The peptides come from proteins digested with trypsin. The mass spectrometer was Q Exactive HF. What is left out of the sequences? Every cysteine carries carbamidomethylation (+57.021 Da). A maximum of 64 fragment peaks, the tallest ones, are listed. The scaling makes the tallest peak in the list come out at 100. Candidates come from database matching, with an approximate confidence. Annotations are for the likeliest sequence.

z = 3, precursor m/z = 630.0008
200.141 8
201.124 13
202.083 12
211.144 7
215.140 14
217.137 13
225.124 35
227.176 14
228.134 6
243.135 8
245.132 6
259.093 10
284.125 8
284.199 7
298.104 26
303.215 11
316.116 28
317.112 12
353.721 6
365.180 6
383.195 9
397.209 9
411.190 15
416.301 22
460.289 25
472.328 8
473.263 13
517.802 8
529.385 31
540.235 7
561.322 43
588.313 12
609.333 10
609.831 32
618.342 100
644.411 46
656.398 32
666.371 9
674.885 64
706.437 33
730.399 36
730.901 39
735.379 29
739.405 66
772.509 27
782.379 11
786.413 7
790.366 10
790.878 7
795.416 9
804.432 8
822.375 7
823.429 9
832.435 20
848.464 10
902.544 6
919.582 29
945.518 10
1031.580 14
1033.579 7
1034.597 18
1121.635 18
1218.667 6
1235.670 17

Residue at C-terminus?
Arginine (R).

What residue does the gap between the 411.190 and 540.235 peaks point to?
The gap amounts to 129.045; the matching residue is glutamate (E) at residue mass 129.043.

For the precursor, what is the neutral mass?
Taking the proton mass 1.00728 off the m/z and then multiplying by 3 gives 1886.981 Da.

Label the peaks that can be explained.
y3-NH3^2 (200.141), internal-NS (202.083), internal-EI-CO (215.140), b2 (225.124), internal-IL (227.176), internal-IN (228.134), internal-EI (243.135), internal-EE (259.093), internal-GEE-H2O (298.104), y2 (303.215), internal-GEE (316.116), internal-NSD (317.112), a4 (383.195), b4 (411.190), y3 (416.301), y7^2 (460.289), y8^2 (517.802), y4 (529.385), b5 (540.235), y9^2 (561.322), y10-H2O^2 (609.333), y10-NH3^2 (609.831), y10^2 (618.342), y5 (644.411), y11-NH3^2 (666.371), y11^2 (674.885), y12-H2O^2 (730.399), y12-NH3^2 (730.901), y12^2 (739.405), y6 (772.509), y13-NH3^2 (795.416), y14-H2O^2 (823.429), y14^2 (832.435), y7-NH3 (902.544), y7 (919.582), y8 (1034.597), y9 (1121.635), y10-NH3 (1218.667), y10 (1235.670)

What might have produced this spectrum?
[-17.0265]-QLGEEINSDFKDILKR (99%)

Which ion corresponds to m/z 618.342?
That peak, m/z 618.342, is y10^2: the last 10 residues (NSDFKDILKR), charge 2+.